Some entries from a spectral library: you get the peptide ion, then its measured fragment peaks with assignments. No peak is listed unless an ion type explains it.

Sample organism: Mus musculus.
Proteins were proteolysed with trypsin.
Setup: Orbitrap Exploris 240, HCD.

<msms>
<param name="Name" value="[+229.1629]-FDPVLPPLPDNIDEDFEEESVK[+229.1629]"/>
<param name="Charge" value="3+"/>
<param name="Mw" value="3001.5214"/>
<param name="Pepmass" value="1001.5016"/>
<mz_array>120.079 183.146 211.141 213.084 230.167 245.074 308.192 327.125 376.270 377.233 406.155 440.207 475.337 492.258 520.268 555.233 562.368 589.312 634.310 660.382 688.375 691.408 773.461 801.457 820.449 898.511 949.491 1080.647 1096.557 1108.645 1211.582 1455.651</mz_array>
<intensity_array>12.9 6.1 6.3 9.0 22.3 3.8 11.5 19.3 37.8 6.7 3.1 5.8 11.9 62.1 5.5 3.9 26.5 15.3 8.0 24.9 70.1 15.2 21.8 100.0 18.7 4.9 9.7 4.3 9.9 7.2 4.6 8.4</intensity_array>
<assignment>"immonium F" "internal-LP-CO" "internal-LP" "internal-DP" "cleaved tag" "internal-DE" "internal-LPP" "internal-PDN" "y1" "b1" "internal-FEE" "internal-LPDN" "y2" "b2" "internal-PPLPD" "internal-PDNID" "y3" "b3" "internal-PPLPDN" "a4" "b4" "y4" "a5" "b5" "y5" "b6" "y6" "a8" "y7" "b8" "y8" "y10"</assignment>
</msms>
How sure: 0.99

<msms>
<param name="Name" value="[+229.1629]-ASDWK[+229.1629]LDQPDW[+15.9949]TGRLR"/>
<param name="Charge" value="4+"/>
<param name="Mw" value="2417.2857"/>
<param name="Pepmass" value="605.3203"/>
<mz_array>112.086 159.089 175.116 213.083 230.167 288.199 301.203 301.686 393.716 402.721 484.292 501.317 503.258 508.759 523.798 563.781 564.274 572.788 580.339 585.337 602.364 637.851 639.340 689.334 701.878 772.442 787.408 804.436 807.916 808.417 902.432 999.483 1016.508 1127.546</mz_array>
<intensity_array>12.2 21.0 45.5 9.0 61.4 6.9 9.3 7.7 27.0 59.9 20.5 11.5 92.0 12.4 66.8 15.5 20.5 33.5 9.6 29.6 8.6 100.0 18.2 10.8 26.4 17.9 23.3 14.1 17.7 19.1 17.0 24.8 13.0 6.6</intensity_array>
<assignment>"immonium R-NH3" "immonium W" "y1" "internal-PD" "cleaved tag" "y2" "b1" "y5²⁺" "y6-H2O²⁺" "y6²⁺" "y4-NH3" "y4" "b3" "y8²⁺" "b5²⁺" "y9-H2O²⁺" "y9-NH3²⁺" "y9²⁺" "b6²⁺" "y5-NH3" "y5" "b7²⁺" "y13³⁺" "b4" "b8²⁺" "internal-DWK[+229.1629]L" "y6-NH3" "y6" "b10²⁺" "b10²⁺ M+1" "y7-NH3" "y8-NH3" "y8" "y9-NH3"</assignment>
</msms>
How sure: 0.90

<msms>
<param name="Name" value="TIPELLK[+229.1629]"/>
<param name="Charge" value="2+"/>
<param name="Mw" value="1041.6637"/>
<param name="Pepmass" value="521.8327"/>
<mz_array>199.177 215.136 227.172 230.167 312.187 376.270 423.216 441.227 489.352 602.433 731.475</mz_array>
<intensity_array>3.8 3.8 14.2 22.5 50.0 93.1 9.1 8.4 100.0 48.4 11.5</intensity_array>
<assignment>"internal-LL-CO" "b2" "internal-LL" "cleaved tag" "b3" "y1" "b4-H2O" "b4" "y2" "y3" "y4"</assignment>
</msms>
How sure: 0.95

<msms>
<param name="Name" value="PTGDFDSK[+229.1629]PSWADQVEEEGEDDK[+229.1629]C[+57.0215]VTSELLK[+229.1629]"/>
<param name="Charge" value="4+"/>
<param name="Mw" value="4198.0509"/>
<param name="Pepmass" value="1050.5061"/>
<mz_array>120.079 159.089 171.110 185.090 199.104 230.166 238.115 244.089 371.150 376.270 445.290 489.351 539.265 557.225 560.314 587.789 602.433 633.240 707.381 731.474 768.451 817.376 818.504 825.964 883.474 919.549 976.507 1018.618 1032.020 1041.032 1059.510 1077.523 1105.550 1106.049 1161.064 1170.068 1170.569 1178.646 1219.606 1275.118</mz_array>
<intensity_array>10.7 19.1 43.8 8.1 26.0 100.0 12.7 13.4 48.0 72.0 17.5 41.5 11.5 27.9 17.8 8.3 33.7 17.8 12.4 12.5 66.3 14.1 33.1 26.9 8.8 37.3 39.4 11.4 10.1 10.3 11.8 47.1 15.3 28.6 12.1 38.2 64.9 11.8 23.0 21.2</intensity_array>
<assignment>"immonium F" "immonium W" "a2" "internal-PS" "b2" "cleaved tag" "b3-H2O" "internal-DQ" "b4" "y1" "internal-SK[+229.1629]" "y2" "b8²⁺" "internal-PSWAD" "internal-DSK[+229.1629]" "b9²⁺" "y3" "b6" "internal-FDSK[+229.1629]" "y4" "y9²⁺" "b13²⁺" "y5" "y10²⁺" "y11²⁺" "y6" "y13²⁺" "y7" "y14-H2O²⁺" "y14²⁺" "b8-H2O" "b8" "y15²⁺" "y15²⁺ M+1" "y16-H2O²⁺" "y16²⁺" "y16²⁺ M+1" "y8" "y17²⁺" "y18-NH3²⁺"</assignment>
</msms>
How sure: 0.99

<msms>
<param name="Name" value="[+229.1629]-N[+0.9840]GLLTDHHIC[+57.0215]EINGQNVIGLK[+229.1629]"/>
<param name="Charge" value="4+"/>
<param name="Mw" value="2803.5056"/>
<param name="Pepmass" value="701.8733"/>
<mz_array>110.070 186.085 186.121 214.115 230.167 300.125 345.191 376.270 403.158 489.353 491.256 507.577 515.295 529.329 546.373 550.781 559.785 602.291 607.321 616.326 628.377 634.369 659.455 696.340 729.422 751.853 758.521 760.859 817.401 844.448 874.421 902.932 953.512 966.959 981.504 1023.978 1118.560 1231.645</mz_array>
<intensity_array>41.6 4.0 6.1 4.3 23.0 3.5 5.5 38.2 3.6 20.1 6.6 8.2 11.1 4.3 100.0 3.8 38.2 6.9 3.7 23.7 9.4 3.8 71.3 17.5 3.7 3.5 6.0 51.1 15.6 44.4 11.0 10.6 4.9 4.7 34.4 6.1 8.2 3.9</intensity_array>
<assignment>"immonium H" "internal-GQ" "internal-NV-CO" "internal-NV" "cleaved tag" "internal-NGQ" "b1" "y1" "internal-IC[+57.0215]E" "y2" "b7²⁺" "b11³⁺" "b3" "y8²⁺" "y3" "b8-H2O²⁺" "b8²⁺" "b14³⁺" "b9-H2O²⁺" "b9²⁺" "b4" "y10-NH3²⁺" "y4" "b10²⁺" "b5" "b11-H2O²⁺" "y5" "b11²⁺" "b12²⁺" "b6" "b13²⁺" "b14²⁺" "a7" "b15²⁺" "b7" "b16²⁺" "b8" "b9"</assignment>
</msms>
How sure: 0.99

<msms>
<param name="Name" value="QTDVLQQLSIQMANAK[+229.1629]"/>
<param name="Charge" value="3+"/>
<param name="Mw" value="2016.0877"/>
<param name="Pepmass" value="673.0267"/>
<mz_array>173.126 186.084 201.120 212.100 213.083 230.110 230.167 242.146 257.120 311.166 316.145 327.125 328.109 329.177 345.135 370.203 376.270 416.208 426.191 427.175 429.228 444.202 447.306 539.273 540.254 544.320 557.283 561.347 615.356 632.382 667.330 685.339 746.393 763.420 795.385 796.376 813.395 874.451 891.476 995.497 1004.559 1091.588</mz_array>
<intensity_array>25.0 5.8 17.3 9.2 5.5 10.5 41.2 31.0 17.1 17.8 9.1 17.0 8.9 13.1 18.7 13.8 73.9 6.0 20.4 29.9 6.1 29.6 62.6 21.7 12.4 19.5 29.2 98.9 15.2 100.0 18.2 19.6 11.0 57.4 14.3 11.1 16.6 18.8 21.4 12.5 5.5 8.2</intensity_array>
<assignment>"internal-LS-CO" "internal-AN" "internal-LS" "b2-H2O" "b2-NH3" "b2" "cleaved tag" "internal-LQ" "internal-QQ" "internal-QLS-H2O" "internal-TDV" "b3-H2O" "b3-NH3" "internal-QLS" "b3" "internal-LQQ" "y1" "a4" "b4-H2O" "b4-NH3" "internal-TDVL" "b4" "y2" "b5-H2O" "b5-NH3" "y3-NH3" "b5" "y3" "y4-NH3" "y4" "b6-H2O" "b6" "y5-NH3" "y5" "b7-H2O" "b7-NH3" "b7" "y6-NH3" "y6" "b9-H2O" "y7" "y8"</assignment>
</msms>
How sure: 0.99